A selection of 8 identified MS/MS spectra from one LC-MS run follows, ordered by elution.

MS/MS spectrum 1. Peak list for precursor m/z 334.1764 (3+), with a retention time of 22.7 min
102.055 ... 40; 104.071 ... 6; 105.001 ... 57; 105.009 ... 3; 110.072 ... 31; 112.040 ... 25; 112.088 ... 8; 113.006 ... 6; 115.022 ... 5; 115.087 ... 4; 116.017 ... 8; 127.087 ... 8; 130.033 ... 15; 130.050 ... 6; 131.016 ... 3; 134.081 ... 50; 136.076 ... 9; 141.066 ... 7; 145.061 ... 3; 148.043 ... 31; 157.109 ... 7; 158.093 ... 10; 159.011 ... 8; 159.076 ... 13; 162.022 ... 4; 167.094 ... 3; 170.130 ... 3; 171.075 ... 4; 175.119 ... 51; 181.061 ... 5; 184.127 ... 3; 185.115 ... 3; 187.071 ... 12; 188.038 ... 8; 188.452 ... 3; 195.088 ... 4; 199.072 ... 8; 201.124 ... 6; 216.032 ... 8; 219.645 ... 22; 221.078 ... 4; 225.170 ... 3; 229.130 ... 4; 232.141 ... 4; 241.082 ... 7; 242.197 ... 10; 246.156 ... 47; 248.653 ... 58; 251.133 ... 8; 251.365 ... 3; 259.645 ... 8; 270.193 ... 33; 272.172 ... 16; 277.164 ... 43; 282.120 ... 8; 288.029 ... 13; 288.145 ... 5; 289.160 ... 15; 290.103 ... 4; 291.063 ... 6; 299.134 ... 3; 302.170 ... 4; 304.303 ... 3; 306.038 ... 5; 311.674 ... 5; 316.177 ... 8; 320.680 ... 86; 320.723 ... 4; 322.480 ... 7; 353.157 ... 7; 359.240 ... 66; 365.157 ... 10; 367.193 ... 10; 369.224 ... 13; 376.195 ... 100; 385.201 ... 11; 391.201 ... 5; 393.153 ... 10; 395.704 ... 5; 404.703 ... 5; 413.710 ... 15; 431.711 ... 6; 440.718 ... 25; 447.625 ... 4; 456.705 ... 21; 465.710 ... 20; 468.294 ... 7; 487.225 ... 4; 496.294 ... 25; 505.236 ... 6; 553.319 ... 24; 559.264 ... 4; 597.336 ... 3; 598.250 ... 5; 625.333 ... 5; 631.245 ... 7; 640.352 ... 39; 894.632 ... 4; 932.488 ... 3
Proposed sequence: RLPEESGGR
Reliability: firm, 99%
Interpreted peaks: 376.195 (y4) | 175.119 (y1) | 102.055 (immonium E) | 270.193 (b2) | 496.294 (b4) | 289.160 (y3) | 413.710 (b8++) | 385.201 (b7++) | 242.197 (a2) | 158.093 (y1-NH3) | 112.088 (immonium R-NH3) | 127.087 (b2-NH3++) | 468.294 (a4) | 157.109 (y1-H2O) | 505.236 (y5) | 404.703 (b8-H2O++) | 625.333 (b5) | 232.141 (y2) | 487.225 (y5-H2O) | 597.336 (a5) | 184.127 (b3++)

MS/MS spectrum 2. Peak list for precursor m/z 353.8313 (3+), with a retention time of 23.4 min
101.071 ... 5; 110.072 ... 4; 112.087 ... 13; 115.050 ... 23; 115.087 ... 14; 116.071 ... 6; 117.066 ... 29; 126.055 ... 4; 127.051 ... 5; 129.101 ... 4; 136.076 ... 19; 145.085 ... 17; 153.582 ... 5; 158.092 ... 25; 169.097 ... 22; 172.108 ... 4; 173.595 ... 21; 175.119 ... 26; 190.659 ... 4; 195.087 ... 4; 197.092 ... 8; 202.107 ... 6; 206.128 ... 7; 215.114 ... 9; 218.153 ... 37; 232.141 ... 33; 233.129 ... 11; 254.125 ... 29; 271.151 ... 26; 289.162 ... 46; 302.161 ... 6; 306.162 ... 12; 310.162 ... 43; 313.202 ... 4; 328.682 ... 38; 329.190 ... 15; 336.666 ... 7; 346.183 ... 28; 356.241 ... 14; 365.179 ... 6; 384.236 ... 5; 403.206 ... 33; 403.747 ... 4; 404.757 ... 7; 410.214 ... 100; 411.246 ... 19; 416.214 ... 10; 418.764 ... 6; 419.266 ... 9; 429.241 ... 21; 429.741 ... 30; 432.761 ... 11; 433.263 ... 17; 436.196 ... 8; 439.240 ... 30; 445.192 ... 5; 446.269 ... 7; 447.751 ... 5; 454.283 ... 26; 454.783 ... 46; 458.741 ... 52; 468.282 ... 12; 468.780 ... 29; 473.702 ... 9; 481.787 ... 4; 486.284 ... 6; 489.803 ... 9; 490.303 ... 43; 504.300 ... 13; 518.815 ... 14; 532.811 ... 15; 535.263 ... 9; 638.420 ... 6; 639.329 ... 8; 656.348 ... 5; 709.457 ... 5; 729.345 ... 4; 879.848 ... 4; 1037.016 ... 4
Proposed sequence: LGC(+57.02)GHVC(+57.02)TR
Reliability: good, 90%
Interpreted peaks: 175.119 (y1) | 158.092 (y1-NH3) | 112.087 (immonium R-NH3) | 473.702 (y8++) | 535.263 (y4) | 436.196 (y3) | 336.666 (y5++) | 365.179 (y6++) | 445.192 (y7++) | 729.345 (y6) | 110.072 (immonium H)

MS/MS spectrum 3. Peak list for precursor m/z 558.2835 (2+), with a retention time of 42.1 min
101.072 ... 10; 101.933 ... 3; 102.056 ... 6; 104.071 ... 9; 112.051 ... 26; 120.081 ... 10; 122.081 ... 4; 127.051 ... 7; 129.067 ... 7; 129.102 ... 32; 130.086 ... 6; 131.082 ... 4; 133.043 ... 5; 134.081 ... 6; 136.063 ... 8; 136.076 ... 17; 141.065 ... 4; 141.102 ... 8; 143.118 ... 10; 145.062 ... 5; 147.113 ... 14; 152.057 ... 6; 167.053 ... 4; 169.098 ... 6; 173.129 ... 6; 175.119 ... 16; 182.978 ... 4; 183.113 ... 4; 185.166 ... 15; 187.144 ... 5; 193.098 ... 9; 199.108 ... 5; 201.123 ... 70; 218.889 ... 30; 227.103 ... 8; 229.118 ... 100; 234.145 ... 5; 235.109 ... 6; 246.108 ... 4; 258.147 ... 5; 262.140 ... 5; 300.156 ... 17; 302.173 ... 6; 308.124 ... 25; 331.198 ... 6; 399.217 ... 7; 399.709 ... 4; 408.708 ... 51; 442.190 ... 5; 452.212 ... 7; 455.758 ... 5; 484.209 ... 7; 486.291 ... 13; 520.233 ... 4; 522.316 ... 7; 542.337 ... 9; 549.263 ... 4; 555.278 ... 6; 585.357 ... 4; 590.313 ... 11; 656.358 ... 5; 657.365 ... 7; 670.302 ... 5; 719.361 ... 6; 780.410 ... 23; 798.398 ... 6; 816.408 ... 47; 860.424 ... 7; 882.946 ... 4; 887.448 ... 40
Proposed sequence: VEAPETNIDK
Reliability: firm, 99%
Interpreted peaks: 229.118 (b2) | 201.123 (a2) | 408.708 (y7++) | 816.408 (y7) | 887.448 (y8) | 129.102 (y1-H2O) | 300.156 (b3) | 147.113 (y1) | 590.313 (y5) | 141.102 (internal-AP-CO) | 227.103 (internal-PE) | 102.056 (immonium E) | 169.098 (internal-AP) | 130.086 (y1-NH3) | 719.361 (y6) | 555.278 (internal-PETNI) | 798.398 (y7-H2O) | 262.140 (y2) | 199.108 (internal-PE-CO) | 442.190 (internal-PETN) | 670.302 (internal-PETNID) | 399.709 (y7-H2O++)

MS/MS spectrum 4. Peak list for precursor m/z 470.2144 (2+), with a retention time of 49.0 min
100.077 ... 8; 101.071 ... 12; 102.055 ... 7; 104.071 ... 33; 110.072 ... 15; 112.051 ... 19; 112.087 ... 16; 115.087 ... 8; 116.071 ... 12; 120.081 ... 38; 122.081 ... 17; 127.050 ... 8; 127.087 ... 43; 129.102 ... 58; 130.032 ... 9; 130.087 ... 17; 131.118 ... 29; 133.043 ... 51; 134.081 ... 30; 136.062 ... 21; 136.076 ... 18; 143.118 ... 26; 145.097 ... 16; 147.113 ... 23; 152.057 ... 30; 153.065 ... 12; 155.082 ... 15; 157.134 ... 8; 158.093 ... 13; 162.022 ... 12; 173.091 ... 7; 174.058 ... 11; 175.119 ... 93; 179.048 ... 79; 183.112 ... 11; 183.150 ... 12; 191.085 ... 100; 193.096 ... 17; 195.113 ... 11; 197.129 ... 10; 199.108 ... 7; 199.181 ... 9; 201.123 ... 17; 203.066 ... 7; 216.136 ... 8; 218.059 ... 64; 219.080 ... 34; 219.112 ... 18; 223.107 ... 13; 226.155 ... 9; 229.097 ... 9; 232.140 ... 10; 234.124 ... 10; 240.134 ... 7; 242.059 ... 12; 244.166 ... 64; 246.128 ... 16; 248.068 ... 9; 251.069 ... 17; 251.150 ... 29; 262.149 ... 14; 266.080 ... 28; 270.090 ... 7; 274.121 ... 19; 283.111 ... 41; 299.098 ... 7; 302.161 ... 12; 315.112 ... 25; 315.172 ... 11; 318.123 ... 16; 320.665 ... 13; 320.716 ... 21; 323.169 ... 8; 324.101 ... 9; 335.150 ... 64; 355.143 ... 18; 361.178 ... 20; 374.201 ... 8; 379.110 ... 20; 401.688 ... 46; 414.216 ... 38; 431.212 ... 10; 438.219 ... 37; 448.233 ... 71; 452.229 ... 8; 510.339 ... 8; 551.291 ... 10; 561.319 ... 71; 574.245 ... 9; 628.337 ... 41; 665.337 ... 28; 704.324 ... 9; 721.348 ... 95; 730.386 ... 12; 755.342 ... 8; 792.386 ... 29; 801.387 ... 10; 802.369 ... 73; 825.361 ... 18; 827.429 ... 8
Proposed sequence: M(+15.99)AC(+57.02)LLC(+57.02)R
Reliability: firm, 99%
Interpreted peaks: 191.085 (a2) | 721.348 (y5) | 175.119 (y1) | 448.233 (y3) | 561.319 (y4) | 335.150 (y2) | 133.043 (immonium C(cam)) | 219.080 (b2) | 792.386 (y6) | 315.112 (b3-CH4SO) | 361.178 (y5++) | 379.110 (b3) | 112.087 (immonium R-NH3) | 318.123 (y2-NH3) | 155.082 (b2-CH4SO) | 158.093 (y1-NH3) | 431.212 (y3-NH3) | 704.324 (y5-NH3)

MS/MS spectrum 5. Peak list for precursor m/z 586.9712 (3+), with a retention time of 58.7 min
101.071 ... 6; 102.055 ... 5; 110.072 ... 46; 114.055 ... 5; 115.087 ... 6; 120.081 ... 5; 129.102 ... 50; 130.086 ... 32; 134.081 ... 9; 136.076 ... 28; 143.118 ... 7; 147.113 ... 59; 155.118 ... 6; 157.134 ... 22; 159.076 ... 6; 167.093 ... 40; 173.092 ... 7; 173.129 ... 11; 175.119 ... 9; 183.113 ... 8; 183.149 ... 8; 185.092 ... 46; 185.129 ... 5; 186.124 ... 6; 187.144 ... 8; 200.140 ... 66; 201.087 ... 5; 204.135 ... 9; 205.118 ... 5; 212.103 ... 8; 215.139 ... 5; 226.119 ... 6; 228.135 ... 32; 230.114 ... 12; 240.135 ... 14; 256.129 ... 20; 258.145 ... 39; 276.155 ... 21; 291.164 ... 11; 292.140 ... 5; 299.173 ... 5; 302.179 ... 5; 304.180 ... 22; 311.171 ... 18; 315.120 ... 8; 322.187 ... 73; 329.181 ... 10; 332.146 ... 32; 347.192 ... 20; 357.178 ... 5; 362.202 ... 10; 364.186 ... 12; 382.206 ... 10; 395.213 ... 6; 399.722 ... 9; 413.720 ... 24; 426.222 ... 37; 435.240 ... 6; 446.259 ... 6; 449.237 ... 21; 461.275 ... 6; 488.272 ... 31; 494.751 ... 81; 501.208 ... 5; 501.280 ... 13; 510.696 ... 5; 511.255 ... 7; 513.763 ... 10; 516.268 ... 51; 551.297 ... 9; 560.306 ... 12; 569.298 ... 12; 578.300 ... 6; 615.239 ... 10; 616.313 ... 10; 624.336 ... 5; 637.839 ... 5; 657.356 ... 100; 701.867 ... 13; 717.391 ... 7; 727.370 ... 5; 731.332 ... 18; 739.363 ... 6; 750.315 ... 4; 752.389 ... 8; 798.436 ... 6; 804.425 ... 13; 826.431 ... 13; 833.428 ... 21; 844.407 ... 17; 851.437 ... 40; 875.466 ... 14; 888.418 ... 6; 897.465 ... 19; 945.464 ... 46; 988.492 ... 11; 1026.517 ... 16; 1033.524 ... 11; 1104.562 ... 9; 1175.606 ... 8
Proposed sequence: (+42.01)-AAATGAVAASAASGQAEGKK
Reliability: firm, 99%
Interpreted peaks: 147.113 (y1) | 129.102 (y1-H2O) | 185.092 (b2) | 258.145 (y5-NH3++) | 228.135 (a3) | 130.086 (y1-NH3) | 256.129 (b3) | 875.466 (y9) | 701.867 (y16++) | 804.425 (y8) | 1033.524 (y11) | 1104.562 (y12) | 1175.606 (y13) | 752.389 (y17++) | 717.391 (y7) | 101.071 (immonium Q) | 461.275 (y4) | 357.178 (b4) | 114.055 (b1) | 102.055 (immonium E) | 637.839 (y14++)
Probable second peptide in the scan: NITLDDASAPR (2+), giving 175.119 (y1) | 329.181 (b3) | 501.280 (y5) | 731.332 (y7) | 945.464 (y9)

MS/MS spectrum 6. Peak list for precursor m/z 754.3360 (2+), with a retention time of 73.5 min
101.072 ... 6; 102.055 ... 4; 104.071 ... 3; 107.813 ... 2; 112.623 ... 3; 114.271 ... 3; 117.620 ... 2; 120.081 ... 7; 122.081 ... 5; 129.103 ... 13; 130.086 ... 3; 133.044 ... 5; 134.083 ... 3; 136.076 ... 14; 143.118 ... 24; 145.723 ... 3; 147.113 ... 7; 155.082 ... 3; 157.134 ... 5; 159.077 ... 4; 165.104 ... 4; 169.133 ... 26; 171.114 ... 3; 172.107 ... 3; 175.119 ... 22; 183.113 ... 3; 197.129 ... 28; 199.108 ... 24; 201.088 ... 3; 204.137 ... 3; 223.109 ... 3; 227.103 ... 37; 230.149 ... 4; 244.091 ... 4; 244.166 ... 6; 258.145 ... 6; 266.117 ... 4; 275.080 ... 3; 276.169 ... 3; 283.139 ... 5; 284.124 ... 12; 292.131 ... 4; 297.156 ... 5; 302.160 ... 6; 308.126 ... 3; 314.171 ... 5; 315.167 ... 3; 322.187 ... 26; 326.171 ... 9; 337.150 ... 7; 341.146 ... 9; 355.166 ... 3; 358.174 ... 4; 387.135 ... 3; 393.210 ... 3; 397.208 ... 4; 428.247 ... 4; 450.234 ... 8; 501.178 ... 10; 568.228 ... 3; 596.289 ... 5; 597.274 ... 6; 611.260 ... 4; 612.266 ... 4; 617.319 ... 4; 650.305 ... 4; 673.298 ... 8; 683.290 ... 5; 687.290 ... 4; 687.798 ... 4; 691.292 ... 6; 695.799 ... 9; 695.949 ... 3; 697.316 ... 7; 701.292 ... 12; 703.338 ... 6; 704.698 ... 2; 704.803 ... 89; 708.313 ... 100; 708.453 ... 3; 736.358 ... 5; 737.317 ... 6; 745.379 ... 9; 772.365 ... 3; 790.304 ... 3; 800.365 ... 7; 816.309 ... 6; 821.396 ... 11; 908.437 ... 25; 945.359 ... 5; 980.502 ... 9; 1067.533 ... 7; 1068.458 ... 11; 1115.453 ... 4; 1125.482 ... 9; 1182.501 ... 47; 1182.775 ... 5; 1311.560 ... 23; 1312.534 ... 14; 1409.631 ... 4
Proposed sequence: VPEGGC(+57.02)SLPC(+57.02)EFR
Reliability: firm, 99%
Interpreted peaks: 708.313 (y5) | 704.803 (y12++) | 1182.501 (y10) | 227.103 (internal-PE) | 197.129 (b2) | 322.187 (y2) | 169.133 (a2) | 908.437 (y7) | 199.108 (internal-PE-CO) | 175.119 (y1) | 284.124 (internal-PEG) | 821.396 (y6) | 1068.458 (y8) | 501.178 (internal-PEGGC(+57.02)) | 695.799 (y12-H2O++) | 341.146 (internal-PEGG) | 1125.482 (y9) | 326.171 (b3) | 800.365 (b8) | 120.081 (immonium F) | 691.292 (y5-NH3) | 133.044 (immonium C(cam)) | 244.091 (internal-EGG) | 611.260 (y4) | 102.055 (immonium E) | 772.365 (a8) | 275.080 (internal-GGC(+57.02)) | 387.135 (internal-PC(+57.02)E)

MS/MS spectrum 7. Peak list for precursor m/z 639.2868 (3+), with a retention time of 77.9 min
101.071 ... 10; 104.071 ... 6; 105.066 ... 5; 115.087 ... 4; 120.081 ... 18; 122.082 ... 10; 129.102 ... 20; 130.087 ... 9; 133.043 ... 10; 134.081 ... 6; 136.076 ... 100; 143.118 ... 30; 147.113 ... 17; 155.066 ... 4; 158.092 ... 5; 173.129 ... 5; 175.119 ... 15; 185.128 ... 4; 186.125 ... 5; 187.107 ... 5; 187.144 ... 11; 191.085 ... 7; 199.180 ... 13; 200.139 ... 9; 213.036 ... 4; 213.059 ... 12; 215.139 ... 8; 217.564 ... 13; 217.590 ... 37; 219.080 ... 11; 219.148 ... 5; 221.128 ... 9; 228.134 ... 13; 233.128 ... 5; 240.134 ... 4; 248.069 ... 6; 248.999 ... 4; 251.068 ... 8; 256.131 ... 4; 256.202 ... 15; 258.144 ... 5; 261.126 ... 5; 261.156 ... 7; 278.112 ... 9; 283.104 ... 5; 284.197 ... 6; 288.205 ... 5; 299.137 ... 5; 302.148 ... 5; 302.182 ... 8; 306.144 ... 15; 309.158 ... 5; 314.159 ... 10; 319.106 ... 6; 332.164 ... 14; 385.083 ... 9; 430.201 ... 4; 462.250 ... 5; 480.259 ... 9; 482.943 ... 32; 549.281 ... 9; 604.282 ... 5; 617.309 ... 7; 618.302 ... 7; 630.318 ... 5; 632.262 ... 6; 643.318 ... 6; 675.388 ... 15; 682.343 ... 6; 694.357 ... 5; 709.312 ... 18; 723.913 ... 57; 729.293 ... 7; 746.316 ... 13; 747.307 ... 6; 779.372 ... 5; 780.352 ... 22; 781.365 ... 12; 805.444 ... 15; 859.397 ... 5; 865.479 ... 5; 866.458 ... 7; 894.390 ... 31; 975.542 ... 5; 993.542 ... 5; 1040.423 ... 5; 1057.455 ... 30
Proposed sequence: M(+15.99)ALDGQNIYNAC(+57.02)C(+57.02)TLR
Reliability: firm, 99%
Interpreted peaks: 136.076 (immonium Y) | 894.390 (y7) | 1057.455 (y8) | 780.352 (y6) | 709.312 (y5) | 175.119 (y1) | 332.164 (b3) | 746.316 (b7) | 219.080 (b2) | 101.071 (immonium Q) | 133.043 (immonium C(cam)) | 549.281 (y4) | 191.085 (a2) | 729.293 (b7-NH3) | 158.092 (y1-NH3) | 288.205 (y2) | 1040.423 (y8-NH3) | 186.125 (y3-H2O++) | 859.397 (b8)

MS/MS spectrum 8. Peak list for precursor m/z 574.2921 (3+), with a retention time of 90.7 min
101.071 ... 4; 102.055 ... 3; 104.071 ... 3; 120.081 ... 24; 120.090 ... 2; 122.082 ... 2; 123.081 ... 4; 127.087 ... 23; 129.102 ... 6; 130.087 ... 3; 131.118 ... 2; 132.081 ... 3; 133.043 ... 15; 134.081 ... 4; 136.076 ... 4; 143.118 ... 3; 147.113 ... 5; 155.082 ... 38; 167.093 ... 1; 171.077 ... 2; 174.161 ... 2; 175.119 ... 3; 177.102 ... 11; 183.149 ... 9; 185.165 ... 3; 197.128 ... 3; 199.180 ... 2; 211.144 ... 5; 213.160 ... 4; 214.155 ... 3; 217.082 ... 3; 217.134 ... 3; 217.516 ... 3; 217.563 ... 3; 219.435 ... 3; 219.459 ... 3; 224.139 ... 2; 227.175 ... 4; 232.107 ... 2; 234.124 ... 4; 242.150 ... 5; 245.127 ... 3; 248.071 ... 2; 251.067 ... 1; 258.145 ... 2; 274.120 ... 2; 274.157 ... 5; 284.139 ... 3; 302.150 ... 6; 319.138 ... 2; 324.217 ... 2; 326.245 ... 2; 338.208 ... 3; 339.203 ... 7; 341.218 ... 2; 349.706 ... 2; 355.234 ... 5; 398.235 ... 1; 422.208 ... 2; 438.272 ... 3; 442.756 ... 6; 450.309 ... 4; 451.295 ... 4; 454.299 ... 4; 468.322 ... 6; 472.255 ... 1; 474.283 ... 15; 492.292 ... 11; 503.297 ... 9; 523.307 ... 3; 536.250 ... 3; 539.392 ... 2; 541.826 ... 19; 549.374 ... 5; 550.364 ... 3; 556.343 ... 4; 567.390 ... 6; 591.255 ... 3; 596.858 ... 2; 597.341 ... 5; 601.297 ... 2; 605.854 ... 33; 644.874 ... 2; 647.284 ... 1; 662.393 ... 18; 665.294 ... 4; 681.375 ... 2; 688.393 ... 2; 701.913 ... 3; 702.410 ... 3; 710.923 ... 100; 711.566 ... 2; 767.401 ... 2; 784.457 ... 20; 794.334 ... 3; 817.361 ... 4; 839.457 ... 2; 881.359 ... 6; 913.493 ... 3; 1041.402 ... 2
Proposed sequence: QLILVLC(+57.02)SEENM(+15.99)QK
Reliability: good, 90%
Interpreted peaks: 133.043 (immonium C(cam)) | 567.390 (b5) | 129.102 (y1-H2O) | 881.359 (y7) | 468.322 (b4) | 549.374 (b5-H2O) | 242.150 (b2) | 355.234 (b3) | 147.113 (y1) | 450.309 (b4-H2O) | 665.294 (y5) | 101.071 (a1) | 451.295 (b4-NH3) | 536.250 (y4) | 550.364 (b5-NH3) | 130.087 (y1-NH3) | 214.155 (a2) | 338.208 (b3-NH3) | 102.055 (immonium E) | 794.334 (y6) | 1041.402 (y8) | 258.145 (y2-NH3) | 601.297 (y5-CH4SO) | 422.208 (y3) | 224.139 (b2-H2O) | 539.392 (a5) | 472.255 (y4-CH4SO) | 647.284 (y5-H2O)

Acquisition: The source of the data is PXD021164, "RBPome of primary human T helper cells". Source organism: Homo sapiens. The study maps RNA-binding proteins (the RBPome) of primary T helper cells by UV crosslinking followed by oligo-dT RNA interactome capture and orthogonal organic phase separation. This human RNA interactome capture subset compares UV-crosslinked with non-crosslinked CD4+ T cell blasts cultured under TH0 conditions from separate donors, plus one induced regulatory T cell sample. The protease used was trypsin. These are HCD spectra acquired on Q Exactive HF.